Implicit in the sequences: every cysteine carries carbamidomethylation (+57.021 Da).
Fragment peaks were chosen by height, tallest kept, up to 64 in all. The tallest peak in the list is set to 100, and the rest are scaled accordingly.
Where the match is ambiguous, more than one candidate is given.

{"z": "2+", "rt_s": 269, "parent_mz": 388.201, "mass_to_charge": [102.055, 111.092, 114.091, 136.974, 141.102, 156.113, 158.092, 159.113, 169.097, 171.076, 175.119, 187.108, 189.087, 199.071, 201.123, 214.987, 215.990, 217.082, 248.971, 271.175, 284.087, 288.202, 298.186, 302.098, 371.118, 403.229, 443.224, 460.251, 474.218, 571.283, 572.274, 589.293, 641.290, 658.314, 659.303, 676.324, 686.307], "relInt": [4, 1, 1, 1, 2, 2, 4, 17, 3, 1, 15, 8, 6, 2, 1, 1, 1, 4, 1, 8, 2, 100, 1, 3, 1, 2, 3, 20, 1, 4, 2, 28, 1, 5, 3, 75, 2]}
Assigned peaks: 175.12 is y1 +R; 288.20 is y2 +L; 403.23 is y3 +D; 460.25 is y4 +G; 589.29 is y5 +E; 676.32 is y6 +S; 187.11 is b2 +VS; 158.09 is y1-NH3; 271.18 is y2-NH3; 443.22 is y4-NH3; 571.28 is y5-H2O; 658.31 is y6-H2O; 659.30 is y6-NH3; 169.10 is b2-H2O; 159.11 is a2; 189.09 is SE-CO internal; 199.07 is SE-H2O internal; 217.08 is SE internal; 284.09 is EGD-H2O internal; 302.10 is EGD internal; 102.06 is E immonium
Top candidate: VSEGDLR
Match probability: 99%
Other contenders: nothing close
Modified residues: none | Formula: C31H54N10O13 | Theoretical neutral mass: 774.3872 Da | Explained intensity: 93% | Cleavages seen: 6 of 6 | Observed mass: 774.387 Da

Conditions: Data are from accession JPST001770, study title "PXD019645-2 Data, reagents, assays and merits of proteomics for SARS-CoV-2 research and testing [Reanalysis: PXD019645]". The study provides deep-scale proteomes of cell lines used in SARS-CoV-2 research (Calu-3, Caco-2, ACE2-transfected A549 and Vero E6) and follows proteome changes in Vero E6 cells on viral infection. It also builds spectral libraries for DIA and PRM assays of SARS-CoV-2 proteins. Digestion was done with trypsin. The peptides were measured on Orbitrap Fusion Lumos.